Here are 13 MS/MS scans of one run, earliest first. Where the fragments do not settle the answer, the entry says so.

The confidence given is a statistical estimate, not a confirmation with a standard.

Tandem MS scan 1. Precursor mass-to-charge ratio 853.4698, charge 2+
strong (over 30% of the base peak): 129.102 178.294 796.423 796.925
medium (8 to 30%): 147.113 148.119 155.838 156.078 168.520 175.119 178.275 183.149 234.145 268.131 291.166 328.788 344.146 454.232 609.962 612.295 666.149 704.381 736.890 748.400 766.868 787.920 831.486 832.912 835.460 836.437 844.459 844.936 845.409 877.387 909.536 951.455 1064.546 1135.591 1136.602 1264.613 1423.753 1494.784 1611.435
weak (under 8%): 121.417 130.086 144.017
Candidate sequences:
1. IPSTAVSRPIATGYGSK at M+1 | confident
Modified residues: none; Protein's organism: Mus musculus; Stretches of unproven order: I1-P2, T4-V6, S7-P9, I10-A11, T12-G13
Annotated peaks: 147.11 y1; 234.15 y2; 291.17 y3; 454.23 y4; 612.30 y6; 796.42 y8; 1136.60 y11; 704.38 y14^2; 1494.78 y15; 129.10 y1-H2O; 130.09 y1-NH3; 787.92 y16-NH3^2; 183.15 a2; 844.46 precursor-NH3^2

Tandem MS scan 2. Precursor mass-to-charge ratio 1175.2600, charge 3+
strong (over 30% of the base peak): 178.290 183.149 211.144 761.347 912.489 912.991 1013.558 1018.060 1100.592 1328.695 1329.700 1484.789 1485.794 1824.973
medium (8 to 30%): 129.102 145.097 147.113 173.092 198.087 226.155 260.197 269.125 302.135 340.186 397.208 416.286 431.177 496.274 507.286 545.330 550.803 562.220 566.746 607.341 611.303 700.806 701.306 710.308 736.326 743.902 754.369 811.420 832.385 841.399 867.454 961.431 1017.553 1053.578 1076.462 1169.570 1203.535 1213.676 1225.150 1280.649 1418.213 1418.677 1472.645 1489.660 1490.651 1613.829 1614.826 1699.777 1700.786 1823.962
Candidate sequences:
1. TAEEMKAAENGAQSAPLPLEGVDISPKQDEGVLK at M+1 | possible
2. TAEEMKAAENGAQ[Deamidated]SAPLPLEGVDISPKQDEGVLK | unlikely
3. TAEEMKAAEN[Deamidated]GAQSAPLPLEGVDISPKQDEGVLK | unlikely
Protein's organism: Mus musculus
Annotated peaks for the first candidate: 147.11 y1; 260.20 y2; 416.29 y4; 545.33 y5; 1013.56 y9; 507.29 y9^2; 1100.59 y10; 550.80 y10^2; 1213.68 y11; 607.34 y11^2; 1328.70 y12; 1484.79 y14; 1613.83 y15; 1823.96 y17; 912.49 y17^2; 1017.55 y19^2; 173.09 b2; 302.14 b3; 431.18 b4; 562.22 b5; 761.35 b7; 832.39 b8; 961.43 b9; 566.75 b11^2; 1203.54 b12; 1489.66 b15; 1699.78 b17; 129.10 y1-H2O; 700.81 b14-H2O^2; 701.31 b14-NH3^2; 1472.65 b15-NH3; 736.33 b15-H2O^2; 841.40 b17-H2O^2; 145.10 a2; 183.15 PL-CO internal; 211.14 PL internal; 226.16 PK internal; 340.19 PLE internal; 397.21 PLEG internal; 496.27 PLEGV internal; 611.30 PLEGVD internal; 912.99 y17^2 iso1; 1018.06 y19^2 iso1; 1329.70 y12 iso1; 1485.79 y14 iso1; 1490.65 b15 iso1; 1614.83 y15 iso1; 1700.79 b17 iso1; 1824.97 y17 iso1

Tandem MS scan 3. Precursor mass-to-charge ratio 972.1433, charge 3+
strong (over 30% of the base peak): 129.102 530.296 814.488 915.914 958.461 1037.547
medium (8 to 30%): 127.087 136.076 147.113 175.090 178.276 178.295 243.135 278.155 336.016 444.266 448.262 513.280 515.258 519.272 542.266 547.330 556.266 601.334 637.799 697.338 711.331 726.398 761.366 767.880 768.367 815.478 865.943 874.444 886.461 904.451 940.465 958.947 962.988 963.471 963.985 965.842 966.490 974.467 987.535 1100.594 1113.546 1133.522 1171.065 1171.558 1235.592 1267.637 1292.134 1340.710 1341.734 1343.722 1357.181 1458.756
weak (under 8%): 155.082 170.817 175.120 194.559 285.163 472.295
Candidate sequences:
1. AMKLEDEAFFYHSNC[Carbamidomethyl]KQPGIVGLMK at M+1 | probable
Modified residues: carbamidomethylation on C15; Protein's organism: Mus musculus; Stretches of unproven order: A1-M2, E7-Q17, P18-I20, G22-L23
Annotated peaks: 147.11 y1; 278.16 y2; 448.26 y4; 547.33 y5; 814.49 y8; 1113.55 y19^2; 1171.07 y20^2; 1235.59 y21^2; 1292.13 y22^2; 904.45 y23^3; 444.27 b4; 129.10 y1-H2O; 530.30 y5-NH3; 175.09 a2; 136.08 imm Y; 1171.56 y20^2 iso1

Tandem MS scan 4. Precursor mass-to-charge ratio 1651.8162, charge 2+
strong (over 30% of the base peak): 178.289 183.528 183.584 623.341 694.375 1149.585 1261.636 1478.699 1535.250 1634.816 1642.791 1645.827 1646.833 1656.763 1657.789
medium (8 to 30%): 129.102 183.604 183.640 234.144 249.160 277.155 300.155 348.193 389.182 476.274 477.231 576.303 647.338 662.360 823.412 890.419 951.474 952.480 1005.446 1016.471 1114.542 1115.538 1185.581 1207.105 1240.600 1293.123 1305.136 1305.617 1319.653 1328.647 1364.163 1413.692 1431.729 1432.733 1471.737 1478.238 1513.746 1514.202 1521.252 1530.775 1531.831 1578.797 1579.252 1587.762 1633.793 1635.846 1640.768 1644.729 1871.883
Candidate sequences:
1. YLAEVAAGDDKKGIVDQSQ[Deamidated]QAYQEAFEISK | unlikely
2. YLAEVAAGDDKKGIVDQSQQ[Deamidated]AYQEAFEISK | unlikely
3. YLAEVAAGDDKKGIVDQ[Deamidated]SQQAYQEAFEISK | unlikely
Protein's organism: Mus musculus
Annotated peaks for the first candidate: 234.14 y2; 476.27 y4; 623.34 y5; 694.38 y6; 823.41 y7; 951.47 y8; 1114.54 y9; 1185.58 y10; 1657.79 y14; 1871.88 y16; 1149.59 y20^2; 1207.11 y21^2; 1293.12 y23^2; 1328.65 y24^2; 1364.16 y25^2; 1413.69 y26^2; 1478.24 y27^2; 1513.75 y28^2; 277.16 b2; 348.19 b3; 477.23 b4; 576.30 b5; 647.34 b6; 890.42 b9; 1005.45 b10; 1261.64 b12; 1431.73 b14; 1645.83 b16; 1240.60 b23^2; 1305.14 b24^2; 1478.70 b27^2; 1535.25 b28^2; 129.10 y1-H2O; 1640.77 y14-NH3; 1319.65 y24-H2O^2; 1115.54 b11-H2O; 249.16 a2; 1642.79 precursor-H2O^2; 300.16 AEV internal; 952.48 y8 iso1; 1432.73 b14 iso1; 1646.83 b16 iso1

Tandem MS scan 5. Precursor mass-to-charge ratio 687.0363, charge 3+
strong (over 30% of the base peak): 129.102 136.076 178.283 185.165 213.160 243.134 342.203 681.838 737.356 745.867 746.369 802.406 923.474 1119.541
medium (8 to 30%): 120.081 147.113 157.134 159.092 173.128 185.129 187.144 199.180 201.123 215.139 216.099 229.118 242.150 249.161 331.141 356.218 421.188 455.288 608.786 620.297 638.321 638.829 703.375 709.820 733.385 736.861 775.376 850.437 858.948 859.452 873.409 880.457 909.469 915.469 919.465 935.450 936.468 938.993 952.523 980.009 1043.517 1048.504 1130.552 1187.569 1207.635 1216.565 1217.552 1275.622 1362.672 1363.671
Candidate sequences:
1. VLELIQSGVAEGAKLEC[Carbamidomethyl]GGK at M+1 | confident
Modified residues: carbamidomethylation on C17; Protein's organism: Mus musculus; Stretches of unproven order: G8-V9, G12-E16, C17-G19
Annotated peaks: 147.11 y1; 421.19 y4; 919.47 y9; 1048.50 y10; 1119.54 y11; 1275.62 y13; 638.32 y13^2; 1362.67 y14; 681.84 y14^2; 745.87 y15^2; 802.41 y16^2; 858.95 y17^2; 923.47 y18^2; 980.01 y19^2; 213.16 b2; 342.20 b3; 455.29 b4; 129.10 y1-H2O; 736.86 y15-H2O^2; 737.36 y15-NH3^2; 850.44 y17-NH3^2; 185.17 a2; 215.14 LE-CO internal; 216.10 QS internal; 242.15 IQ internal; 243.13 LE internal; 356.22 LEL internal; 638.83 y13^2 iso1; 746.37 y15^2 iso1; 859.45 y17^2 iso1; 1363.67 y14 iso1

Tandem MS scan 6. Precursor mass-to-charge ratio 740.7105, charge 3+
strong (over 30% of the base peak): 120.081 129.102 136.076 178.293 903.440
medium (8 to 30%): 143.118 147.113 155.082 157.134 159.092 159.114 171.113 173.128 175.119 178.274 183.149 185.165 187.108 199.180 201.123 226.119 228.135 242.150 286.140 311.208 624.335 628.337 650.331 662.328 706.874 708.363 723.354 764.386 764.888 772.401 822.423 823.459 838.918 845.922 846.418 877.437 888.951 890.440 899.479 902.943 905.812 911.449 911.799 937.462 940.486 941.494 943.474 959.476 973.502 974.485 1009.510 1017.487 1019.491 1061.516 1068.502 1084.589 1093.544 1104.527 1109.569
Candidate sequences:
1. GPAIGIDLGTTYSCVGVFQHGK | probable
Modified residues: none; Stretches of unproven order: G1-P2, I4-D7, L8-Y12, C14-G21
Annotated peaks: 147.11 y1; 974.49 y9; 1061.52 y10; 155.08 b2; 226.12 b3; 624.34 b7; 129.10 y1-H2O; 187.11 y2-NH3; 120.08 imm F; 136.08 imm Y

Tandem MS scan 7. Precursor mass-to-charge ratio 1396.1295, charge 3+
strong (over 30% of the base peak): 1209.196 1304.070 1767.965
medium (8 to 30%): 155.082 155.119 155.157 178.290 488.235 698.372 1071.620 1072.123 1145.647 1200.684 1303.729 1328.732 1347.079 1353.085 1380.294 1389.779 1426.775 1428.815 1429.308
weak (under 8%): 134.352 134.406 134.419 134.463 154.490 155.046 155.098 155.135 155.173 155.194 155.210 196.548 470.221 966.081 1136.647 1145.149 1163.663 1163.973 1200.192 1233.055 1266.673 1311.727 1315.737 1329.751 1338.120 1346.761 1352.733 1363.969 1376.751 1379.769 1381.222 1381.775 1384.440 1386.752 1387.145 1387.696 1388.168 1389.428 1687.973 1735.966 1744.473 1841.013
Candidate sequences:
1. KNVFIIGATNRPDIIDPAILRPGRLDQLIYIPLPDEK at M+2 | possible
Annotated peaks: 488.24 y4; 698.37 y6; 1200.68 y10; 1328.73 y11; 1209.20 y21^2; 1379.77 y24^2; 1311.73 b12; 1426.78 b13; 1767.97 b16; 1428.82 b26^2; 470.22 y4-H2O; 1200.19 y21-H2O^2; 1389.43 precursor-H2O^3; 1389.78 precursor-NH3^3; 155.08 PG internal; 1429.31 b26^2 iso1

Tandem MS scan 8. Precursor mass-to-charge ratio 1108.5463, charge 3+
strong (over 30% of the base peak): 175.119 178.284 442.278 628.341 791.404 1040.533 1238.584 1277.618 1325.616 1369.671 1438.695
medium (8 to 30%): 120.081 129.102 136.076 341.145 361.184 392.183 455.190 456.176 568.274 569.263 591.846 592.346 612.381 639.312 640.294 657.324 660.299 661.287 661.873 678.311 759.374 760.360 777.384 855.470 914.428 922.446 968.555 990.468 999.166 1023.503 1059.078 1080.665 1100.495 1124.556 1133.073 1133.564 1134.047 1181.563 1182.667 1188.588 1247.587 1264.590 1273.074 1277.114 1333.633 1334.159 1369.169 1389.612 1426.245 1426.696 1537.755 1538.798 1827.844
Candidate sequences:
1. ETGANLAIC[Carbamidomethyl]QWGFDDEANHLLLQN[Deamidated]GLPAVR | likely
2. ETGANLAIC[Carbamidomethyl]QWGFDDEANHLLLQ[Deamidated]NGLPAVR | unlikely
Protein's organism: Mus musculus
Annotated peaks for the first candidate: 175.12 y1; 442.28 y4; 612.38 y6; 855.47 y8; 968.56 y9; 1040.53 y19^2; 1133.56 y20^2; 1277.62 y22^2; 1334.16 y23^2; 1369.67 y24^2; 657.32 b7; 1124.56 y20-H2O^2; 1188.59 y21-H2O^2; 341.15 b4-H2O; 455.19 b5-H2O; 456.18 b5-NH3; 568.27 b6-H2O; 569.26 b6-NH3; 639.31 b7-H2O; 640.29 b7-NH3; 120.08 imm F

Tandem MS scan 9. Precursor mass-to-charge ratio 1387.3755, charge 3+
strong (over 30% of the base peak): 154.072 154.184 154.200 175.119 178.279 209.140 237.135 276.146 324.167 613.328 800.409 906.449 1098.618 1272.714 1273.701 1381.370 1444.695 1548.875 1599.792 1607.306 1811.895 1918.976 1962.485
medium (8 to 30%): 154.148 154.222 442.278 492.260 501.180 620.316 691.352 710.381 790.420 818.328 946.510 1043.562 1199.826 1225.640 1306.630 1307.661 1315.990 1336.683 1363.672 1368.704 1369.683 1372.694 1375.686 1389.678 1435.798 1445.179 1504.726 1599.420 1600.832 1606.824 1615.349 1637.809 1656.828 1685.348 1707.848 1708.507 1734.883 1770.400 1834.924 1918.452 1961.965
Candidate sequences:
1. HVSPAGAAVGVPLSEDEARVC[Carbamidomethyl]MVYDLYPTLTPLAVAYAR at M+1 | probable
Modified residues: carbamidomethylation on C21; Protein's organism: Mus musculus; Stretches of unproven order: H1-V2, P4-A5, G6-A7, L13-D16, E17-D25, Y27-L30, T31-A38
Annotated peaks: 175.12 y1; 1435.80 y13; 1548.88 y14; 1336.68 y23^2; 1607.31 y28^2; 1656.83 y29^2; 1685.35 y30^2; 1734.88 y31^2; 1770.40 y32^2; 237.14 b2; 324.17 b3; 492.26 b5; 620.32 b7; 691.35 b8; 790.42 b9; 946.51 b11; 1043.56 b12; 1599.79 b30^2; 209.14 a2; 1381.37 precursor-NH3^3

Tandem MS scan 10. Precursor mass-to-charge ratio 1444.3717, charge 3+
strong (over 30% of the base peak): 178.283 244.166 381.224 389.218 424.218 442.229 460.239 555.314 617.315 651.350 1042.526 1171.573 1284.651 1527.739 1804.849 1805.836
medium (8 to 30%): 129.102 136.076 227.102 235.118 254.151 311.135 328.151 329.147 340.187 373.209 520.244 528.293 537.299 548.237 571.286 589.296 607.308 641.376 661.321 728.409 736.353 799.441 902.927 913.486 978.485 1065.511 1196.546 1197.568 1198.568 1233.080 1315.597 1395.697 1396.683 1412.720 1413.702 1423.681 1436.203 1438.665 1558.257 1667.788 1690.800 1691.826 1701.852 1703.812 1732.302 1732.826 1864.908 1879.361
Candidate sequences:
1. ISATSIFFESMPYKVYPETGYINYDQLEENASLFHPK at M+2 | confident
Modified residues: none; Protein's organism: Mus musculus; Stretches of unproven order: I1-T4, I6-M11, P12-V15, P17-I22, P36-K37
Annotated peaks: 244.17 y2; 381.22 y3; 528.29 y4; 641.38 y5; 728.41 y6; 799.44 y7; 913.49 y8; 1042.53 y9; 1171.57 y10; 1284.65 y11; 1412.72 y12; 1527.74 y13; 1690.80 y14; 1804.85 y15; 902.93 y15^2; 1233.08 y21^2; 1558.26 y26^2; 373.21 b4; 460.24 b5; 1701.85 b15; 1864.91 b16; 129.10 y1-H2O; 1395.70 y12-NH3; 254.15 b3-H2O; 442.23 b5-H2O; 555.31 b6-H2O; 978.49 b9-H2O; 1065.51 b10-H2O; 1197.57 b21-H2O^2; 227.10 PE internal; 235.12 HP internal; 328.15 PET internal; 389.22 PYK internal; 548.24 PETGY internal; 651.35 PYKVY internal; 661.32 PETGYI internal; 136.08 imm Y

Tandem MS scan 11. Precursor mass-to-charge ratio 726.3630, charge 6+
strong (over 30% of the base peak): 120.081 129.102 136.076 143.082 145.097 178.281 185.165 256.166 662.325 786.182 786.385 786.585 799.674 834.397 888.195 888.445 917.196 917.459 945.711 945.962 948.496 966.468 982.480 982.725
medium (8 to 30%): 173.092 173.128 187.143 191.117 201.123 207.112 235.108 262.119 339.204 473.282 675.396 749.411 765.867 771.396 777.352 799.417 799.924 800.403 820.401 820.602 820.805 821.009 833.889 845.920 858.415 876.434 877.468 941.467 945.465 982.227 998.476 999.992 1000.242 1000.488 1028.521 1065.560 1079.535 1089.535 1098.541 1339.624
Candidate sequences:
1. [Carbamyl]-VITAFNDGLNHLDSLKGTFASLSELHC[Carbamidomethyl]DKLHVDPENFR | unlikely
Annotated peaks: 662.33 y5; 777.35 y6; 876.43 y7; 833.89 y13^2; 998.48 y16^2; 1098.54 y18^2; 143.08 b1; 256.17 b2; 1079.54 b20^2; 858.42 y7-H2O; 945.96 y15-H2O^2; 1089.54 y18-H2O^2; 339.20 b3-H2O; 786.39 b7-H2O; 120.08 imm F; 834.40 y13^2 iso1

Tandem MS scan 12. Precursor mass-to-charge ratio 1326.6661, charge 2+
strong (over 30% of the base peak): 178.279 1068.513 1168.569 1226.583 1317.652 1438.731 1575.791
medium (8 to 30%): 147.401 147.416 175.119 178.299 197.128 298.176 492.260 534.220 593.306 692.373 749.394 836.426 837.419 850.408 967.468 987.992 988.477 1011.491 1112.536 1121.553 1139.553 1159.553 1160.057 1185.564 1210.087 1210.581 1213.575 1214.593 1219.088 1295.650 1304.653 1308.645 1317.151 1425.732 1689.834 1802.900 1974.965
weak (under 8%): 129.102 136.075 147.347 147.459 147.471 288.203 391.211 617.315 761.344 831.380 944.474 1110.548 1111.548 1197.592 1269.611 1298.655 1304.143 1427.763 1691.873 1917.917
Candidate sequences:
1. LTTPTYGDLNHLVSATM[Oxidation]SGVTTSLR at M+1 | probable
Modified residues: oxidation on M17; Protein's organism: Mus musculus; Stretches of unproven order: P4-Y6, L12-V13, M17-G19, V20-S23
Annotated peaks: 175.12 y1; 288.20 y2; 967.47 y9; 1068.51 y10; 1139.55 y11; 1226.58 y12; 1438.73 y14; 1575.79 y15; 1689.83 y16; 1802.90 y17; 1917.92 y18; 1974.97 y19; 987.99 y19^2; 1168.57 y22^2; 1219.09 y23^2; 1269.61 y24^2; 1213.58 b11; 1425.73 b13; 988.48 b19^2; 1121.55 y11-H2O; 836.43 y16-H2O^2; 1111.55 y21-NH3^2; 1159.55 y22-H2O^2; 1160.06 y22-NH3^2; 1210.09 y23-H2O^2; 1210.58 y23-NH3^2; 197.13 b2-H2O; 298.18 b3-H2O; 831.38 b8-H2O; 944.47 b9-H2O; 1308.65 b12-H2O; 1317.15 precursor-H2O^2; 1317.65 precursor-NH3^2; 136.08 imm Y

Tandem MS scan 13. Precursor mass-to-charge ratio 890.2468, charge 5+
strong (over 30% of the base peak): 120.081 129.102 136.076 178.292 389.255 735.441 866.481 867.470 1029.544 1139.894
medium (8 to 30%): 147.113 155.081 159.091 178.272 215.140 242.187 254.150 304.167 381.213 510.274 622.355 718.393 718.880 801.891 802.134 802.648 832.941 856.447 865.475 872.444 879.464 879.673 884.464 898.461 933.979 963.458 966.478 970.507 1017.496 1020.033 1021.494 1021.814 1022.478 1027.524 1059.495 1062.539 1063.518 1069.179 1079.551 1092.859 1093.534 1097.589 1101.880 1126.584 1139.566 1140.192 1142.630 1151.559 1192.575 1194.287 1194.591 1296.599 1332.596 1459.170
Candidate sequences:
1. LKFPSGNYPPC[Carbamidomethyl]LDDTRDLLVHWC[Carbamidomethyl]HGAPGVIYMLIQAYK at M+2 | likely
2. LKFPSGN[Deamidated]YPPC[Carbamidomethyl]LDDTRDLLVHWC[Carbamidomethyl]HGAPGVIYMLIQAYK at M+1 | unlikely
Protein's organism: Mus musculus
Annotated peaks for the first candidate: 147.11 y1; 381.21 y3; 622.36 y5; 735.44 y6; 866.48 y7; 1029.54 y8; 1142.63 y9; 242.19 b2; 389.26 b3; 1017.50 b26^3; 1101.88 b29^3; 1139.57 b30^3; 129.10 y1-H2O; 1093.53 b19-NH3^2; 254.15 PGV internal; 120.08 imm F; 136.08 imm Y; 159.09 imm W; 1139.89 b30^3 iso1

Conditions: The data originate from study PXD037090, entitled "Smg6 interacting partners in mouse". Organism(s): Mus musculus. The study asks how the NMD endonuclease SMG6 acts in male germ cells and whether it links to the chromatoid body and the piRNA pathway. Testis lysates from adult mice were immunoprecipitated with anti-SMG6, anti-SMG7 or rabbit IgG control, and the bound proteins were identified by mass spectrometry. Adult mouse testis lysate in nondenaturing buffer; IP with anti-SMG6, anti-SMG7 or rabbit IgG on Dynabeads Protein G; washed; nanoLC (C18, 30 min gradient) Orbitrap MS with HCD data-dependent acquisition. The sample: material: chromatoid body from testis; genotype: Smg6 germ-cell conditional knockout (Ngn3-Cre); extract: DDX4 immunoprecipitation (chromatoid body isolation). Digestion was done with trypsin. Which instrument and fragmentation? LTQ Orbitrap Elite and HCD.